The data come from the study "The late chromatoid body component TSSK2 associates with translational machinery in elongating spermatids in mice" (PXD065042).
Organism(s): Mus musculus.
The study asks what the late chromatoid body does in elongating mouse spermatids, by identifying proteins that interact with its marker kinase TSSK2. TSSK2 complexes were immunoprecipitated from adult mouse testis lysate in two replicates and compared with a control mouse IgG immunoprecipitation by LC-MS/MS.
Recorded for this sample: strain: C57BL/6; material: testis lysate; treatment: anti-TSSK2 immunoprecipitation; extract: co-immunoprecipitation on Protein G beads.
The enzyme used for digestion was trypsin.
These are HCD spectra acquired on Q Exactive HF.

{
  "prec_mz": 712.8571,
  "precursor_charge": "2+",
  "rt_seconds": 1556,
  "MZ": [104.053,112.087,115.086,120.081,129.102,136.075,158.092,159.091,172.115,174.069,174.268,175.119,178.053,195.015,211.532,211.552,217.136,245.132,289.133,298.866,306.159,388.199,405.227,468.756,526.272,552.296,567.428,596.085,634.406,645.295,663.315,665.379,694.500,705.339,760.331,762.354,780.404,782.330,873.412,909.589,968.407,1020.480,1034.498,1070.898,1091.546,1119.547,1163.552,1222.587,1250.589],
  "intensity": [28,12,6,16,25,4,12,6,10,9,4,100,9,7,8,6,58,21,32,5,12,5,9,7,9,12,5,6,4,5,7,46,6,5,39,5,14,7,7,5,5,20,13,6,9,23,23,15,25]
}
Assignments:
* 104.053 = Imm-M
* 112.087 = Imm-R-NH3
* 120.081 = Imm-F
* 158.092 = y1-NH3
* 175.119 = y1
* 217.136 = a2
* 245.132 = b2
* 289.133 = y2-NH3
* 306.159 = y2
* 388.199 = y3-NH3
* 405.227 = y3
* 468.756 = y7 2+
* 526.272 = y8 2+
* 552.296 = y4
* 645.295 = b5
* 665.379 = y5
* 760.331 = b6
* 780.404 = y6
* 873.412 = b7
* 1020.480 = b8
* 1034.498 = y8-NH3
* 1119.547 = b9
* 1163.552 = y9-NH3
* 1222.587 = a10
* 1250.589 = b10
Putative peptide: MLEDRDLFVMR (prob. 0.99)
Mods: none
Mass error: +3.1 ppm
Share of listed intensity explained: 77%
Bonds covered: 9 of 10
Taxon: Mus musculus
Residues the ladder does not order: M1-L2